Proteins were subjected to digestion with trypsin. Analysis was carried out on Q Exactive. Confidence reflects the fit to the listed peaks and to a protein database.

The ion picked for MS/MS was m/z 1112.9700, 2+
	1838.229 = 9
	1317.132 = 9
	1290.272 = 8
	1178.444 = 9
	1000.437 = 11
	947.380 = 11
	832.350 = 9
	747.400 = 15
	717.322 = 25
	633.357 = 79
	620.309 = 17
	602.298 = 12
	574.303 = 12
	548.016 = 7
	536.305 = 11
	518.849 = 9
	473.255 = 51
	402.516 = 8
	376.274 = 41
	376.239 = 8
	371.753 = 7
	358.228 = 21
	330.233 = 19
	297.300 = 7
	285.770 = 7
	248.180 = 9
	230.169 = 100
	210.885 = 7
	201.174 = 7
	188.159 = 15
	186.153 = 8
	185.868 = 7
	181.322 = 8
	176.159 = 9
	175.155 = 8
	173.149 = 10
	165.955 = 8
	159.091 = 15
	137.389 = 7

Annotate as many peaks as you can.
- 230.169: tag ion
- 633.357: y(3)
- 473.255: b(2)
- 376.274: y(1)
- 717.322: b(4)
- 358.228: b(1)
- 330.233: a(1)
- 159.091: imm(W)
- 747.400: y(4)
- 574.303: a(3)
- 602.298: b(3)
- 536.305: y(2)
- 947.380: b(6)
- 832.350: b(5)

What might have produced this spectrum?
[+229.1629]-QDEN[+0.9840]DDDDDWNPC[+57.0215]K[+229.1629], 0.99

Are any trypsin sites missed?
None were missed.